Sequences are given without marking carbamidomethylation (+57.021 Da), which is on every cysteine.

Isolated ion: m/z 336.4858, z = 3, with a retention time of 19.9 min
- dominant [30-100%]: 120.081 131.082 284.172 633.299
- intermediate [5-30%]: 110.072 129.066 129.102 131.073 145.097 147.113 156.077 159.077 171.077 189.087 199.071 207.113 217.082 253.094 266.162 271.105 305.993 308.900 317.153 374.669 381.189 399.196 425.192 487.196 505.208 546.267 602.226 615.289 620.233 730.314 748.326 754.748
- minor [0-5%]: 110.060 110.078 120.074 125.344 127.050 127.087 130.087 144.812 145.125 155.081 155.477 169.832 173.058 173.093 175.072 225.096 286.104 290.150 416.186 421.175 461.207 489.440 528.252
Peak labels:
110.07 Imm-H
120.08 Imm-F
129.10 y1-H2O
130.09 y1-NH3
131.08 a2
145.10 int AT-CO
147.11 y1
155.08 int AT-H2O
159.08 b2
173.09 int AT
189.09 int TD-CO
199.07 int TD-H2O
217.08 int TD
225.10 int DH-CO
253.09 int DH
266.16 y2-H2O
284.17 y2
317.15 y5^2
374.67 y6^2
381.19 y3-H2O
399.20 y3
416.19 y7-H2O^2
425.19 y7^2
487.20 int SFDH
528.25 y4-H2O
546.27 y4
615.29 y5-H2O
633.30 y5
730.31 y6-H2O
748.33 y6
Possible sequences:
1. SATDSFDHK (confidence 99%)
Elemental formula: C42H62N12O17
Precursor error: -0.0 ppm
Bonds covered: 7 of 8
Protein match: Parvalbumin alpha (PVALB, P20472)
Residues: 20-28
Taxon: Homo sapiens
Precursor neutral mass: 1006.436 Da
Stretches of unproven order: S1-A2

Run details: In terms of species, the sample is from Homo sapiens. Fragmentation: HCD.